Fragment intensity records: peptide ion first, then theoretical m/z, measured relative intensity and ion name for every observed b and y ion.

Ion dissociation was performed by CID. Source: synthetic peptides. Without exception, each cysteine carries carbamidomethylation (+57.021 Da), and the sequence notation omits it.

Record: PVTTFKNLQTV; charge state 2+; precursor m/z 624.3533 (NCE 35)
197.128=121 "b_2";
219.134=165 "y_2";
298.176=143 "b_3";
337.697=11 "b_6++";
347.193=66 "y_3";
394.719=22 "b_7++";
399.224=121 "b_4";
425.245=44 "y_7++";
451.261=55 "b_8++";
460.277=66 "y_4";
475.769=33 "y_8++";
515.290=307 "b_9++";
526.293=66 "y_9++";
546.292=373 "b_5";
565.814=999 "b_10++";
574.320=384 "y_5";
575.827=230 "y_10++";
674.387=121 "b_6";
702.414=230 "y_6";
788.430=88 "b_7";
849.483=252 "y_7";
901.514=241 "b_8";
950.531=230 "y_8";
1029.573=670 "b_9";
1051.578=736 "y_9";
1130.620=22 "b_10";
1150.647=33 "y_10"

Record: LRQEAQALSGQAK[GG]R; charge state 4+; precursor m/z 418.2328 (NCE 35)
175.119=50 "y_1";
244.651=20 "y_3++";
254.140=10 "y_6+++";
264.150=60 "b_4++";
270.192=60 "b_2";
291.835=110 "y_7+++";
299.669=460 "b_5++";
308.680=110 "y_4++";
315.514=80 "y_8+++";
337.191=200 "y_5++";
358.200=160 "y_9+++";
363.698=669 "b_6++";
380.707=769 "y_6++";
381.879=170 "y_10+++";
398.251=40 "b_3";
399.217=330 "b_7++";
437.249=539 "y_7++";
455.759=160 "b_8++";
467.580=20 "y_12+++";
472.767=999 "y_8++";
488.294=150 "y_3";
499.275=110 "b_9++";
519.613=300 "y_13+++";
527.294=110 "b_4";
527.786=529 "b_10++";
536.797=470 "y_9++";
572.315=30 "y_10++";
591.815=30 "b_11++";
598.331=170 "b_5";
616.353=20 "y_4";
673.374=40 "y_5";
726.389=50 "b_6";
760.406=50 "y_6";
797.426=50 "b_7"

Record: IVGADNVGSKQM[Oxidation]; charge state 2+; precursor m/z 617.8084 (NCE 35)
213.160=100 "b_2";
270.181=60 "b_3";
294.112=60 "y_2";
341.218=50 "b_4";
422.207=160 "y_3";
447.703=20 "y_8++";
456.245=90 "b_5";
471.256=20 "b_10++";
483.221=30 "y_9++";
509.239=150 "y_4";
511.732=320 "y_10++";
535.285=70 "b_11++";
561.266=280 "y_11++";
566.260=999 "y_5";
570.288=80 "b_6";
665.329=160 "y_6";
669.357=250 "b_7";
726.378=40 "b_8";
779.372=210 "y_7";
813.410=70 "b_9";
894.399=180 "y_8";
941.505=120 "b_10";
965.436=40 "y_9";
1022.457=529 "y_10";
1069.564=160 "b_11";
1121.526=10 "y_11"

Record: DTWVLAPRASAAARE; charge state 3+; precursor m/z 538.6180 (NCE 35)
217.082=20 "b_2";
375.199=10 "y_3";
403.161=80 "b_3";
446.236=20 "y_4";
464.752=260 "y_9++";
500.270=529 "y_10++";
502.230=190 "b_4";
517.273=20 "y_5";
556.812=999 "y_11++";
584.809=10 "b_11++";
604.305=20 "y_6";
606.346=310 "y_12++";
615.314=140 "b_5";
686.351=80 "b_6";
699.386=180 "y_13++";
733.897=40 "b_14++"

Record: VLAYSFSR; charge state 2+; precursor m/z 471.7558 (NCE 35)
175.119=30 "y_1";
213.160=390 "b_2";
262.151=20 "y_2";
284.197=120 "b_3";
365.680=20 "y_6++";
409.219=60 "y_3";
422.222=50 "y_7++";
447.260=70 "b_4";
496.251=190 "y_4";
534.292=20 "b_5";
659.315=260 "y_5";
730.352=999 "y_6";
843.436=30 "y_7"